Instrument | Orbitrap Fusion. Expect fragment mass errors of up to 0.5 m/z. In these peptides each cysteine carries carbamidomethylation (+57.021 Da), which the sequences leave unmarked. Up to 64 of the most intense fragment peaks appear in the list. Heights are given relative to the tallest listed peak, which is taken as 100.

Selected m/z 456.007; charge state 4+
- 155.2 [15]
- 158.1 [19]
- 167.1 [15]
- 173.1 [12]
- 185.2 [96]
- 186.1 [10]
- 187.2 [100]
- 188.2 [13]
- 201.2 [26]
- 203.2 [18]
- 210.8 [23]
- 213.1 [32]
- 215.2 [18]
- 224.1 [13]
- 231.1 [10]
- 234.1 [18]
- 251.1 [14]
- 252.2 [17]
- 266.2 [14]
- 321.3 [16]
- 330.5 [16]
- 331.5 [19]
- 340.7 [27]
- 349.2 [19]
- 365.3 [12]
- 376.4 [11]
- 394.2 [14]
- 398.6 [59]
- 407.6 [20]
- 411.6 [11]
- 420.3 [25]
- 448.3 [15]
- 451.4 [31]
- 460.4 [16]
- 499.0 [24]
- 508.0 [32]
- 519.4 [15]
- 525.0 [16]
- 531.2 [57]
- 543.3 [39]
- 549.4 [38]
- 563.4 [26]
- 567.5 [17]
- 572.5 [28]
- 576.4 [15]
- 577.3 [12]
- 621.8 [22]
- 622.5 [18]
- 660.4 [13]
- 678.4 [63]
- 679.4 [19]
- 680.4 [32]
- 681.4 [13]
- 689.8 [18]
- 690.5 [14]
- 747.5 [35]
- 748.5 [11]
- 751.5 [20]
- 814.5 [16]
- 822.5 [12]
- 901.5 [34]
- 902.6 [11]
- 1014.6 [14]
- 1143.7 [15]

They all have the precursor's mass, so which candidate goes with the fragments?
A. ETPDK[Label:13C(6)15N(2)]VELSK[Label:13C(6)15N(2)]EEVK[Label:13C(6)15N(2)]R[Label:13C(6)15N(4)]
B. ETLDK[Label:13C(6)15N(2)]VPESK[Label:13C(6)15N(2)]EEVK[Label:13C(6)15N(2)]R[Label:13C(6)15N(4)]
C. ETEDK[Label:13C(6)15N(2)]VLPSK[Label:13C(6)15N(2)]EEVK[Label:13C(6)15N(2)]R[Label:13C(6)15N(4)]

ETPDK[Label:13C(6)15N(2)]VELSK[Label:13C(6)15N(2)]EEVK[Label:13C(6)15N(2)]R[Label:13C(6)15N(4)] (A).

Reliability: 0.99
Fragment annotation: 167.1 -> y1-H2O, 185.2 -> y1, 203.2 -> a2, 210.8 -> y3²⁺, 213.1 -> b2-H2O, 231.1 -> b2, 321.3 -> y2, 420.3 -> y3, 451.4 -> y7²⁺, 499.0 -> y12³⁺ or y8-H2O²⁺, 508.0 -> y8²⁺, 531.2 -> y13³⁺, 549.4 -> y4, 563.4 -> b10-H2O²⁺ or y9-H2O²⁺, 572.5 -> y9²⁺ or b10²⁺, 621.8 -> y10²⁺, 660.4 -> y5-H2O or b6-H2O, 678.4 -> y5 or b6, 747.5 -> y12²⁺, 814.5 -> y6, 901.5 -> y7, 902.6 -> y7 M+1, 1014.6 -> y8, 1143.7 -> y9 or b10